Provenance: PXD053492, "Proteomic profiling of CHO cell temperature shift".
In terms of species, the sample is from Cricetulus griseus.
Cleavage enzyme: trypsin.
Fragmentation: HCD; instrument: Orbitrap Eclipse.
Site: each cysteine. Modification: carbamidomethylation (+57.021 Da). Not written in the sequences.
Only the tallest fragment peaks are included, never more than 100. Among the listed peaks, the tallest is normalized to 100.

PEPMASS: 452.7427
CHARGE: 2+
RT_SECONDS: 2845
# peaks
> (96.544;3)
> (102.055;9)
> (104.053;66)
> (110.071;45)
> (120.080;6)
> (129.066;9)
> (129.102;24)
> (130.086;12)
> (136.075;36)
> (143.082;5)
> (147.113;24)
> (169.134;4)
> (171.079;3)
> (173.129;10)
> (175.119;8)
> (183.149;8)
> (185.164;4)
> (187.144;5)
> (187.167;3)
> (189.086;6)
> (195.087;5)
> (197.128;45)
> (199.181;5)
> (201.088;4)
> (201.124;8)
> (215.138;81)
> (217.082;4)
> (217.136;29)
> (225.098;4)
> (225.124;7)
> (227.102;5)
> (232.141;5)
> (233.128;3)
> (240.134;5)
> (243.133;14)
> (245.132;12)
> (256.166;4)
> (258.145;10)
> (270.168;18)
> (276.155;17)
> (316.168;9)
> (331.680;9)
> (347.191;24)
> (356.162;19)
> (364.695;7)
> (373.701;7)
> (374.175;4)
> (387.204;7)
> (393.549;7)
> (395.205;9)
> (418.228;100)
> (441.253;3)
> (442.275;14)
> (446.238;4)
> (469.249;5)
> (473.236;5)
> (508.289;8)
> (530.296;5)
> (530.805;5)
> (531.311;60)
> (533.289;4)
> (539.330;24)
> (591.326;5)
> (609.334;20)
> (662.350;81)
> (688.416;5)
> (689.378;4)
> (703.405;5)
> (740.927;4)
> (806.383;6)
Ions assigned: y4 (418.228); y6 (662.350); a2 (215.138); imm M (104.053); y5 (531.311); IM-CO internal (217.136); y3 (347.191); y1 (147.113); y1-H2O (129.102); b3-H2O (356.162); y2 (276.155); b2 (243.133); IM internal (245.132); y1-NH3 (130.086); y2-H2O (258.145); y6 2+ (331.680); MIA internal (316.168); a1 (102.055); b2-H2O (225.124); MIAA internal (387.204); AA internal (143.082); b4-H2O (469.249); IAA internal (256.166); b3 (374.175); AE internal (201.088)
Proposed sequence: EIMIAAEK (prob. 99%)
Modifications: none; Calculated monoisotopic mass: 903.4736 Da; Error: -3.0 ppm; Share of listed intensity explained: 61%; Backbone bonds with an ion: 6 of 7; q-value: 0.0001; Organism: Cricetulus griseus